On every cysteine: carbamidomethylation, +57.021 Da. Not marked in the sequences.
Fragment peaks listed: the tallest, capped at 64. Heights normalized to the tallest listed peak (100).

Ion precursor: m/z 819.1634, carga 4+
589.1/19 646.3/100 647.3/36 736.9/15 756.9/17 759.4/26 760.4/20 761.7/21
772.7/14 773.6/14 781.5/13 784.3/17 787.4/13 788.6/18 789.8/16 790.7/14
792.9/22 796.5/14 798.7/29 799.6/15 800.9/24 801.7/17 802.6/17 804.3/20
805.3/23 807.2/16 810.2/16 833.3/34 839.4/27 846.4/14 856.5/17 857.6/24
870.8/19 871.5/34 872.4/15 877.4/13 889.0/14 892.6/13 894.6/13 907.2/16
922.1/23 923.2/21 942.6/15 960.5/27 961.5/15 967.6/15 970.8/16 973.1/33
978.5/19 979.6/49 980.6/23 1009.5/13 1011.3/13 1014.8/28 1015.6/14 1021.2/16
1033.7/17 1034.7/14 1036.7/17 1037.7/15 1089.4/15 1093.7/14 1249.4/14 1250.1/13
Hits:
#1 TLQTLEIDLDSMKNQNINLENSLGDVEAR, 90%
Mods: none
Formula: C136H229N39O52S
Theoretical neutral mass: 3272.6194 Da
Precursor mass error: +1.5 ppm
Matched intensity: 25%
Bonds covered: 9 of 28
Species: Mus musculus
Observed mass: 3272.624 Da
Order not fixed by the main ion series: T1-Q15, N16-I17, D25-R29
Fragment assignments:
589.1	y5
646.3	y6
647.3	y6 isotope
759.4	y7
772.7	y14++
846.4	y8
960.5	y9
961.5	y9 isotope
979.6	b17++
1036.7	b18++
1089.4	y10

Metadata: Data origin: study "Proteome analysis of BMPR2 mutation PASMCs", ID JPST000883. The sample material stems from Mus musculus. The sample: material: pulmonary artery smooth muscle cells; treatment: hypoxia. Digestion protease: trypsin. MS used: Orbitrap Fusion ETD. Fragment m/z values are accurate only to about 0.5.